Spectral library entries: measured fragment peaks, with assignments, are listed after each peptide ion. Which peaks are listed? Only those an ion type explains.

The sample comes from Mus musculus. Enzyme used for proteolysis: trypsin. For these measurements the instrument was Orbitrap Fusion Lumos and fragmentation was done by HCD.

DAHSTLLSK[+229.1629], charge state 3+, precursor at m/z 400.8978
159.076 <2> [a2]
181.108 <1> [int AH-CO]
207.088 <7> [int HS-H2O]
209.103 <4> [int AH]
225.098 <6> [int HS]
230.170 <14> [whole tag]
296.135 <3> [a3]
306.120 <12> [b3-H2O]
308.135 <5> [int HST-H2O]
324.130 <35> [b3]
326.146 <2> [int HST]
376.276 <35> [y1]
383.167 <3> [a4]
393.152 <13> [b4-H2O]
411.162 <11> [b4]
445.297 <3> [y2-H2O]
463.308 <100> [y2]
484.215 <2> [a5]
494.199 <34> [b5-H2O]
512.210 <8> [b5]
558.381 <4> [y3-H2O]
576.392 <10> [y3]
597.299 <2> [a6]
607.283 <9> [b6-H2O]
625.293 <3> [b6]
Conf.: confident

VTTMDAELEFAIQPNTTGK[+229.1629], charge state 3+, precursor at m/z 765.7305
120.081 <22> [imm. F]
173.128 <7> [a2]
183.112 <5> [b2-H2O]
184.108 <3> [int PN-CO]
201.087 <3> [int AE]
201.123 <4> [b2]
212.103 <12> [int PN]
219.113 <3> [int FA]
230.170 <17> [whole tag]
242.150 <4> [int IQ]
243.134 <5> [int EL]
284.160 <8> [b3-H2O]
313.150 <5> [int PNT]
314.171 <3> [int AEL]
316.114 <5> [int DAE]
348.122 <5> [int TMD]
348.155 <3> [int EFA]
376.275 <16> [y1]
414.743 <4> [y6-H2O++]
415.235 <3> [y6-NH3++]
423.748 <5> [y6++]
433.297 <46> [y2]
449.170 <3> [int TTMD]
461.239 <3> [int LEFA]
478.771 <7> [y7-H2O++]
534.345 <32> [y3]
548.238 <3> [b5]
617.381 <3> [y4-H2O]
635.392 <26> [y4]
730.307 <4> [b7-H2O]
731.426 <4> [y5-H2O]
732.409 <6> [y5-NH3]
748.317 <6> [b7]
749.435 <18> [y5]
828.477 <10> [y6-H2O]
829.462 <9> [y6-NH3]
843.390 <3> [b8-H2O]
846.487 <100> [y6]
861.401 <4> [b8]
957.520 <11> [y7-NH3]
972.433 <4> [b9-H2O]
974.546 <4> [y7]
990.442 <7> [b9]
1087.629 <3> [y8]
Conf.: confident

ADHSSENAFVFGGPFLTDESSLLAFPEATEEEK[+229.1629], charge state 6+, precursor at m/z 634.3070
120.081 <100> [imm. F]
199.108 <17> [int PE-CO]
213.087 <5> [int TE-H2O]
217.082 <7> [int SE]
217.133 <13> [int PF-CO]
227.103 <36> [int PE]
230.170 <10> [whole tag]
231.097 <6> [int TE]
244.157 <8> [y2-H2O++]
245.077 <5> [int DE]
245.128 <8> [int PF]
298.140 <29> [int PEA]
324.130 <7> [b3]
376.276 <70> [y1]
399.188 <9> [int PEAT]
406.662 <10> [b8++]
411.163 <5> [b4]
487.308 <15> [y2-H2O]
498.195 <5> [b5]
505.319 <65> [y2]
528.231 <6> [int PEATE]
572.291 <17> [y8-H2O++]
581.296 <34> [y8++]
609.227 <6> [b6-H2O]
616.351 <15> [y3-H2O]
627.238 <10> [b6]
654.830 <12> [y9++]
657.277 <5> [int PEATEE]
741.280 <25> [b7]
745.393 <9> [y4-H2O]
763.404 <34> [y4]
784.322 <8> [a8]
794.306 <8> [b8-H2O]
795.297 <4> [b8-NH3]
812.317 <83> [b8]
864.451 <30> [y5]
917.478 <9> [y6-H2O]
931.390 <10> [a9]
935.488 <29> [y6]
941.375 <5> [b9-H2O]
942.364 <7> [b9-NH3]
959.385 <54> [b9]
1046.521 <5> [y7-H2O]
1058.454 <37> [b10]
1064.531 <12> [y7]
1143.574 <6> [y8-H2O]
1161.584 <14> [y8]
1205.522 <6> [b11]
1319.564 <13> [b13]
Conf.: confident

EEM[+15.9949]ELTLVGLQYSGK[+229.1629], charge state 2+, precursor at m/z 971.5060
197.128 <3> [int LT-H2O]
215.139 <6> [int LT]
230.170 <24> [whole tag]
231.097 <3> [a2]
241.082 <3> [b2-H2O]
243.134 <3> [int EL]
249.090 <3> [int EM[+15.9949]-CO]
259.075 <11> [int EM[+15.9949]-H2O]
259.092 <7> [b2]
277.085 <30> [int EM[+15.9949]]
372.158 <3> [int M[+15.9949]EL-H2O]
376.276 <22> [y1]
388.117 <51> [b3-H2O]
390.169 <9> [int M[+15.9949]EL]
406.128 <17> [b3]
433.297 <25> [y2]
517.160 <21> [b4-H2O]
519.211 <3> [int EM[+15.9949]EL]
520.329 <34> [y3]
535.170 <6> [b4]
620.260 <4> [a5]
630.243 <4> [b5-H2O]
648.254 <4> [b5]
683.392 <46> [y4]
731.291 <11> [b6-H2O]
793.440 <5> [y5-H2O]
794.424 <12> [y5-NH3]
811.451 <26> [y5]
924.534 <16> [y6]
963.545 <4> [y7-H2O]
964.531 <3> [y7-NH3]
981.556 <100> [y7]
1080.624 <42> [y8]
1193.707 <19> [y9]
1294.756 <22> [y10]
1407.837 <4> [y11]
Conf.: confident